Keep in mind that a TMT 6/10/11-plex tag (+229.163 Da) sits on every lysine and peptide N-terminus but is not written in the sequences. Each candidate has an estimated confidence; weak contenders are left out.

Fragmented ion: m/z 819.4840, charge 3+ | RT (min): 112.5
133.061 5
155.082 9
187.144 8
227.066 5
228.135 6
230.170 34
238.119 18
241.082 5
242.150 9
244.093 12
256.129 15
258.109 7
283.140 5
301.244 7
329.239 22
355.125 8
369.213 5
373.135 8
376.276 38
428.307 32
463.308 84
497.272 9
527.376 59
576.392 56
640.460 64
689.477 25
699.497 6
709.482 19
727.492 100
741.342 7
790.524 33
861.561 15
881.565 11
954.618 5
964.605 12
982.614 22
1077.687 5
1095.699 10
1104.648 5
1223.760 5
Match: VVVLSPGTLQEDQATLLSK
Estimated confidence: almost certain
Bonds covered: 16 of 18
Protein match: AP-5 complex subunit zeta-1 (AP5Z1, O43299)
Position in protein: 160-178
Precursor neutral mass: 2455.430 Da
Annotation: 155.082 int PG, 230.170 cleaved tag, 238.119 int PGT-18, 242.150 int LQ, 244.093 int DQ, 256.129 int PGT, 258.109 int QE, 301.244 a1, 329.239 b1, 355.125 int QED-18, 369.213 int PGTL, 373.135 int QED, 376.276 y1, 428.307 b2, 463.308 y2, 497.272 int PGTLQ, 527.376 b3, 576.392 y3, 640.460 b4, 689.477 y4, 699.497 a5, 709.482 b5-18, 727.492 b5, 790.524 y5, 861.561 y6, 881.565 b7, 954.618 a8, 964.605 b8-18, 982.614 b8, 1077.687 b9-18, 1095.699 b9, 1104.648 y8, 1223.760 b10

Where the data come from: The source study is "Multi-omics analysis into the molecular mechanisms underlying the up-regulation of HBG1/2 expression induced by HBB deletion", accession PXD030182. Species: Homo sapiens. Recorded for this sample: strain: HUDEP2; material: cells; mixed conditions: wild type and HBB knockout. Enzyme: trypsin. Setup: LTQ Orbitrap, HCD.